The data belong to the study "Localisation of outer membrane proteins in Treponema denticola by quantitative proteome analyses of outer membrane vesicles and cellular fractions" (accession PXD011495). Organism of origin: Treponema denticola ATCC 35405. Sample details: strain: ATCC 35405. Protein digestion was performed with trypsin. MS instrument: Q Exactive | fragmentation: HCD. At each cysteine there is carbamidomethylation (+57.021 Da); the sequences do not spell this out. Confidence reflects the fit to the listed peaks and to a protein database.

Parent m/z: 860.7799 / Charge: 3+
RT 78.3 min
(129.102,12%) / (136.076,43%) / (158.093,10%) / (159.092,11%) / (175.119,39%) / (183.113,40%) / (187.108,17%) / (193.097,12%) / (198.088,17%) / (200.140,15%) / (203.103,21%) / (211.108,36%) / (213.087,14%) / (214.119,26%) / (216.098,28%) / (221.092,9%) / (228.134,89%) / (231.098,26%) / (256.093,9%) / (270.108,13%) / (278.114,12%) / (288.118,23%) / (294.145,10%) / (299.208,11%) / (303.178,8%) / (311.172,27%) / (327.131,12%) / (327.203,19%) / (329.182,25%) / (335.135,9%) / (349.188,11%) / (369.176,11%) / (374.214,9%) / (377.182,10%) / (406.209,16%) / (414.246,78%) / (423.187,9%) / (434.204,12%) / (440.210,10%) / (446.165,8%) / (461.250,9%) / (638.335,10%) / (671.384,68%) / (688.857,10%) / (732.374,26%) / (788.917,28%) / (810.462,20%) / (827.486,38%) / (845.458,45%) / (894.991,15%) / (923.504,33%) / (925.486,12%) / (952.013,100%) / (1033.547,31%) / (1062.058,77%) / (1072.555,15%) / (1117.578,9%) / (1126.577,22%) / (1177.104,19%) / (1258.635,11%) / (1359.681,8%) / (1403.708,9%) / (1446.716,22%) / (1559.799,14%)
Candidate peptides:
1) LNTEGYGGVILSTWFDRPLSAAGR (prob. 99%)
Modifications: none; Theoretical neutral mass: 2579.3132 Da; Precursor mass error: +1.8 ppm; Measured neutral mass: 2579.318 Da
Explained peaks: 175.119 y1; 303.178 y3; 374.214 y4; 461.250 y5; 671.384 y7; 827.486 y8; 414.246 y8 2+; 638.335 y11 2+; 688.857 y12 2+; 732.374 y13 2+; 788.917 y14 2+; 845.458 y15 2+; 894.991 y16 2+; 923.504 y17 2+; 952.013 y18 2+; 1033.547 y19 2+; 1062.058 y20 2+; 1126.577 y21 2+; 1177.104 y22 2+; 228.134 b2; 329.182 b3; 158.093 y1-NH3; 810.462 y8-NH3; 925.486 y9-NH3; 1072.555 y10-NH3; 1258.635 y11-NH3; 1359.681 y12-NH3; 1446.716 y13-NH3; 1559.799 y14-NH3; 211.108 b2-NH3; 311.172 b3-H2O; 440.210 b4-H2O; 200.140 a2; 193.097 GY-CO internal; 198.088 NT-H2O internal; 203.103 TE-CO internal; 213.087 TE-H2O internal; 214.119 GGV internal; 216.098 NT internal; 221.092 GY internal; 231.098 TE internal; 270.108 TEG-H2O internal; 278.114 GYG internal; 288.118 TEG internal; 327.203 GGVI internal; 335.135 GYGG internal; 377.182 YGGV internal; 136.076 imm(Y); 159.092 imm(W)